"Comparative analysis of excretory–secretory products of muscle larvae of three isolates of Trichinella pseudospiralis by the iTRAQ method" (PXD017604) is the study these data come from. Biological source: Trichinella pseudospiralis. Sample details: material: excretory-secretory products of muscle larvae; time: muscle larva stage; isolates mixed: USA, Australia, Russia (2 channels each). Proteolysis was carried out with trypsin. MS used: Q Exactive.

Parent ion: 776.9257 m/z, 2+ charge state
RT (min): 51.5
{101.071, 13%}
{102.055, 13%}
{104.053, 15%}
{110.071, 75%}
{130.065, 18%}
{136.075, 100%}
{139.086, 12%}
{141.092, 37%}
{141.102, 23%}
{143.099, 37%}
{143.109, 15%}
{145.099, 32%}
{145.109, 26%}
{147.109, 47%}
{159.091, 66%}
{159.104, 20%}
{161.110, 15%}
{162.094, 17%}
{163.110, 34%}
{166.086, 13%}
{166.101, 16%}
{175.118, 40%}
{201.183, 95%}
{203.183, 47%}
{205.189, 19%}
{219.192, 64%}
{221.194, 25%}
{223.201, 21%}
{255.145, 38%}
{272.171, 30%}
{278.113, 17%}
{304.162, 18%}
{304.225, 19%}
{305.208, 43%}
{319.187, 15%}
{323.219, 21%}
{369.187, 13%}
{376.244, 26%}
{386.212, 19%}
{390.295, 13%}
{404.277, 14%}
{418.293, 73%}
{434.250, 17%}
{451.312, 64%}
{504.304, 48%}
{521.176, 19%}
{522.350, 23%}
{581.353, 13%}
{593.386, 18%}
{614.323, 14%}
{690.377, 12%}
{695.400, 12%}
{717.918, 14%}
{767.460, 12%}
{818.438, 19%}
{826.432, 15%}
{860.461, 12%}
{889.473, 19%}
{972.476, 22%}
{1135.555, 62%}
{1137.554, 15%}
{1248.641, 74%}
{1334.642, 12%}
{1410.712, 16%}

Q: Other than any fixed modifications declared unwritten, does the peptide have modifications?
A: Yes, namely an iTRAQ 8-plex tag on the N-terminus.

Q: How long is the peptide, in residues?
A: Residues: 10.

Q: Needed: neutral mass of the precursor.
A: 1551.837 Da, which is the difference m/z − 1.00728 multiplied by 2.

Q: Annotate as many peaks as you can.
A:
- 175.118: y1 +R
- 272.171: y2 +P
- 386.212: y3 +N
- 614.323: y5 +VE
- 972.476: y8 +NMI
- 1135.555: y9 +Y
- 418.293: b1 +(itraq8)-I
- 581.353: b2 +Y
- 695.400: b3 +N
- 826.432: b4 +M
- 255.145: y2-17
- 369.187: y3-17
- 390.295: a1
- 102.055: immonium E
- 104.053: immonium M
- 136.075: immonium Y

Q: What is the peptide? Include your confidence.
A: (itraq8)-IYNMIVENPR, 0.99

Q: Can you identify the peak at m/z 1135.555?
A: That's y9 at m/z 1135.555, in other words the last 9 residues (YNMIVENPR), charge 1+.

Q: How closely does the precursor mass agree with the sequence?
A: The error is -1.1 ppm, given a calculated m/z of 776.9266.